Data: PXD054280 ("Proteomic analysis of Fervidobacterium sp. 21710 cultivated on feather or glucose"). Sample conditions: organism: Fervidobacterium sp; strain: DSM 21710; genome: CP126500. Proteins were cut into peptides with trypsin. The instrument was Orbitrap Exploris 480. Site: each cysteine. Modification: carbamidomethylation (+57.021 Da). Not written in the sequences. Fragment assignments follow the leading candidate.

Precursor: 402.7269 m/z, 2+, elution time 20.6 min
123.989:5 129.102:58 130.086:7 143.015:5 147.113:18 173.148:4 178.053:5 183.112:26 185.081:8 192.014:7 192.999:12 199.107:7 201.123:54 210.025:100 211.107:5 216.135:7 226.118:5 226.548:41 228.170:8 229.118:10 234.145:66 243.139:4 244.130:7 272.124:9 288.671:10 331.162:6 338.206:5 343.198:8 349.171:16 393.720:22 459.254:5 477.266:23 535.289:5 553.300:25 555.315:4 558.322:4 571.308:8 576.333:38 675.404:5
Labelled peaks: 147.113 y1 +K; 234.145 y2 +S; 349.171 y3 +D; 477.266 y4 +K; 576.333 y5 +V; 288.671 y5^2; 675.404 y6 +V; 338.206 y6^2; 229.118 b2 +EV; 571.308 b5 +VKD; 129.102 y1-H2O; 130.086 y1-NH3; 216.135 y2-H2O; 331.162 y3-H2O; 459.254 y4-H2O; 558.322 y5-H2O; 211.107 b2-H2O; 553.300 b5-H2O; 201.123 a2; 393.720 precursor-H2O^2; 228.170 internal-VK; 244.130 internal-KD; 343.198 internal-VKD
ID: EVVKDSK
Estimated confidence: almost certain
Other possibilities: n/a
Mods: none
Elemental formula: C34H61N9O13
Calculated monoisotopic mass: 803.4389 Da
Matched intensity: 63%
Bonds covered: 6 of 6
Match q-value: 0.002